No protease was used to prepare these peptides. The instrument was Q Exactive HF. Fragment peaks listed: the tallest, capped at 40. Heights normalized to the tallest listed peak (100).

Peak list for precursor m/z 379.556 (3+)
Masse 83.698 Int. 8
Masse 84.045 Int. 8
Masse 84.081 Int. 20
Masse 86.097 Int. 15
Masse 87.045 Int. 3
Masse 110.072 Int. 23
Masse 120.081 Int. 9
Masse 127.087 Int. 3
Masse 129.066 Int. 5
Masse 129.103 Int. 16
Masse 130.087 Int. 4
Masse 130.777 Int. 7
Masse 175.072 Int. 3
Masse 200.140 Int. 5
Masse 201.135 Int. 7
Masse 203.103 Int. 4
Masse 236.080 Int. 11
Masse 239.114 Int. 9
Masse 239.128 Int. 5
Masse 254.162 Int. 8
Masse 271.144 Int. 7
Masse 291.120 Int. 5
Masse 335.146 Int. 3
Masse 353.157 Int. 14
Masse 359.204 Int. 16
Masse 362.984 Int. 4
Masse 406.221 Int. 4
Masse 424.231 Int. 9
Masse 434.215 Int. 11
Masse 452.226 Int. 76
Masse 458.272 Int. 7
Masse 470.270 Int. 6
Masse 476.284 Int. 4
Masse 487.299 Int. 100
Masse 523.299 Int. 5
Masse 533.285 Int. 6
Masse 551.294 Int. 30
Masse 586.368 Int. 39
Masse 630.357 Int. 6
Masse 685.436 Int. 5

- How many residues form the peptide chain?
  Number of residues: 10.

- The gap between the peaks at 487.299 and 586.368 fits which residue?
  With a residue mass of 99.068, valine (V) matches the gap of 99.069.

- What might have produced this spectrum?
  HTNVVVPRSK (secure, 99%)

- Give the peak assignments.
  84.081 Imm-K-NH3 | 110.072 Imm-H | 129.103 y1-H2O | 130.087 y1-NH3 | 239.114 b2 | 254.162 int(PR) | 335.146 b3-H2O | 353.157 b3 | 424.231 a4 | 434.215 b4-H2O | 452.226 b4 | 470.270 y4-NH3 | 487.299 y4 | 523.299 a5 | 533.285 b5-H2O | 551.294 b5 | 586.368 y5 | 685.436 y6

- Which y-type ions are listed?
  y4, y5 and y6.

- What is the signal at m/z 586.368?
  m/z 586.368 corresponds to y5, i.e. the last 5 residues (VPRSK), charge 1+.

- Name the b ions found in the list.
  b2, b3, b4 and b5.